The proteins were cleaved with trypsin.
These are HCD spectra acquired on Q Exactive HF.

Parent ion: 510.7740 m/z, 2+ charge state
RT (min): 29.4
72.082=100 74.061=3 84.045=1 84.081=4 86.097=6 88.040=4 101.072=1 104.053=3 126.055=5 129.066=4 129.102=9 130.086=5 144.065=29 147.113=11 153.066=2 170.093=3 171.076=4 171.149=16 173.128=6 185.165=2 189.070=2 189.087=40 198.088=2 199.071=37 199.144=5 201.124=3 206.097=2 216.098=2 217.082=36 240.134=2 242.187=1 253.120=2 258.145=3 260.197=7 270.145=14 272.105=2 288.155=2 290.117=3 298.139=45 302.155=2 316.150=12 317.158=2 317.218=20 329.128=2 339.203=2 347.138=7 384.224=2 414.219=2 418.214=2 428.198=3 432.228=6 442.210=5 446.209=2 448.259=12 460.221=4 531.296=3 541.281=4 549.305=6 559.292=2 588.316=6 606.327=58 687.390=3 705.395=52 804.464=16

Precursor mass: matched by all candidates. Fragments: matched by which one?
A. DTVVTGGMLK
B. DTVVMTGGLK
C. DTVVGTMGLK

Option C. The b and y ion matches total 8 for A, 8 for B and 10 for C.

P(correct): 99%
Peak identities:
m/z 147.113: y1
m/z 260.197: y2
m/z 317.218: y3
m/z 448.259: y4
m/z 549.305: y5
m/z 606.327: y6
m/z 705.395: y7
m/z 804.464: y8
m/z 217.082: b2
m/z 316.150: b3
m/z 129.102: y1-H2O
m/z 130.086: y1-NH3
m/z 242.187: y2-H2O
m/z 531.296: y5-H2O
m/z 588.316: y6-H2O
m/z 687.390: y7-H2O
m/z 199.071: b2-H2O
m/z 298.139: b3-H2O
m/z 88.040: a1
m/z 189.087: a2
m/z 288.155: a3
m/z 171.149: internal VV-CO
m/z 173.128: internal TV-CO
m/z 189.070: internal MG
m/z 199.144: internal VV
m/z 201.124: internal TV
m/z 240.134: internal VGT-H2O
m/z 258.145: internal VGT
m/z 272.105: internal GTM-H2O
m/z 290.117: internal GTM
m/z 302.155: internal MGL
m/z 347.138: internal GTMG
m/z 72.082: imm V
m/z 74.061: imm T
m/z 84.081: imm K-NH3
m/z 86.097: imm L/I
m/z 104.053: imm M